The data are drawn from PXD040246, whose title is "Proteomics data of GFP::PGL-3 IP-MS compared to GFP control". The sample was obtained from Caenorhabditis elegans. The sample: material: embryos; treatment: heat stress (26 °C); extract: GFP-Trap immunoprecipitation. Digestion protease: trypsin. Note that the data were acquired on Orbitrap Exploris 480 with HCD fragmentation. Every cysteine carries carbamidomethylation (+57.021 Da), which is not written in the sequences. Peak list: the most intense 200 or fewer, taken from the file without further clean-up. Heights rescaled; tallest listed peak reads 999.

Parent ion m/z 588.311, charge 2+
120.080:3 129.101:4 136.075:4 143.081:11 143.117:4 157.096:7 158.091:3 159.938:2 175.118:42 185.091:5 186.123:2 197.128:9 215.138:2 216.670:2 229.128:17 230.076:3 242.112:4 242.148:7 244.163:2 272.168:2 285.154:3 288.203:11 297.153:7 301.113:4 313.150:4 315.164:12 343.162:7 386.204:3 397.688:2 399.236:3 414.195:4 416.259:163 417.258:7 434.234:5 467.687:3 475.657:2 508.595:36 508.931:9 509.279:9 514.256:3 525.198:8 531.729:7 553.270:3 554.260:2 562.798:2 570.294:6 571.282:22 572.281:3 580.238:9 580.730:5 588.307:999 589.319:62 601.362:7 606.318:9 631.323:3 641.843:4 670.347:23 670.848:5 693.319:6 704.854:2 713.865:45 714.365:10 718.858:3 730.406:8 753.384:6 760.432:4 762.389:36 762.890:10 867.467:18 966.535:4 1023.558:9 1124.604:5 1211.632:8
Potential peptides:
#1 NSLAQM(+15.99)VQLR | 0.85
Mods: oxidation on M6; Monoisotopic mass: 1174.6128 Da; Cleavages seen: 6 of 9; Species: Caenorhabditis elegans; Observed mass: 1174.607 Da; Residues whose order the peaks leave open: N1-L3, M6-V7
Annotation: 158.091 y1-NH3, 175.118 y1, 288.203 y2, 297.153 b3-H2O, 315.164 b3, 386.204 b4, 399.236 y3-NH3, 416.259 y3, 514.256 b5, 588.307 precursor^2+